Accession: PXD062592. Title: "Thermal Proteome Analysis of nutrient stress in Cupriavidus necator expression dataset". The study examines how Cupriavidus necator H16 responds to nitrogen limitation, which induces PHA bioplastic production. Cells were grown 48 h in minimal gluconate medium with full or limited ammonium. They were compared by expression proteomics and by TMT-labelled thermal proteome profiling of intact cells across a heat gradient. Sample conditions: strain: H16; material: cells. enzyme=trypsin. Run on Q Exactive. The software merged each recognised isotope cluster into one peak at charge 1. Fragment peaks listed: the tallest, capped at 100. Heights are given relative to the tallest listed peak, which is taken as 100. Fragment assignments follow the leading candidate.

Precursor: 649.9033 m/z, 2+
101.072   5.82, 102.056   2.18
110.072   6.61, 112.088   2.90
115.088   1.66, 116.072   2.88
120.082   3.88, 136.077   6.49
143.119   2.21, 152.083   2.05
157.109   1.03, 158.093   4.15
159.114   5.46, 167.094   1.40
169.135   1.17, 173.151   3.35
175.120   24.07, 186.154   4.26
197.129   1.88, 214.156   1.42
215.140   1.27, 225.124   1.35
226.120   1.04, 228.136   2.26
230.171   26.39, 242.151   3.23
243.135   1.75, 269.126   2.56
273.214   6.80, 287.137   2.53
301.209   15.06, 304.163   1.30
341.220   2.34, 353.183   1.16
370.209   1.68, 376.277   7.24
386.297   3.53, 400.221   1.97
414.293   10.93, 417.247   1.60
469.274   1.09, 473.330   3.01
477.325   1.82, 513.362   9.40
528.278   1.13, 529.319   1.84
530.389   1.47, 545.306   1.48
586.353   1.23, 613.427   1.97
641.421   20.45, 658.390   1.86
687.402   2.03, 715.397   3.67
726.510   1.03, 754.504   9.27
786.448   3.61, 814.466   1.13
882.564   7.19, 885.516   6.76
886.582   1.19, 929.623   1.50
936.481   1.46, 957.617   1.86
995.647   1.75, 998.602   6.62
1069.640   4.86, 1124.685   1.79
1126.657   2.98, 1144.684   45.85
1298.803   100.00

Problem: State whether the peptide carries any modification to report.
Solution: Yes. What should be reported: a TMT 6/10/11-plex tag on the N-terminus.

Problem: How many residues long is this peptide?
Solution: 9 residues in total.

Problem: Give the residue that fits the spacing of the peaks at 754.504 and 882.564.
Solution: Here the gap is 128.060, a match for glutamine (Q) with its residue mass of 128.059.

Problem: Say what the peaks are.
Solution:
175.120 y1+ +R
304.163 y2+ +E
417.247 y3+ +L
545.306 y4+ +Q
658.390 y5+ +I
786.448 y6+ +Q
885.516 y7+ +V
998.602 y8+ +I
301.209 b1+ +(tmt)-A
414.293 b2+ +I
513.362 b3+ +V
641.421 b4+ +Q
754.504 b5+ +I
882.564 b6+ +Q
995.647 b7+ +L
1124.685 b8+ +E
157.109 y1-H2O+
158.093 y1-NH3+
287.137 y2-NH3+
400.221 y3-NH3+
528.278 y4-NH3+
273.214 a1+
386.297 a2+
613.427 a4+
726.510 a5+
1298.803 precursor+
341.220 IVQ internal
370.209 QIQ internal
101.072 immonium Q
102.056 immonium E
112.088 immonium R-NH3
230.171 cleaved tag

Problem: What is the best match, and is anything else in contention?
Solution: (tmt)-AIVQIQLER (prob. 99%)

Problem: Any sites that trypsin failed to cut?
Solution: It has none.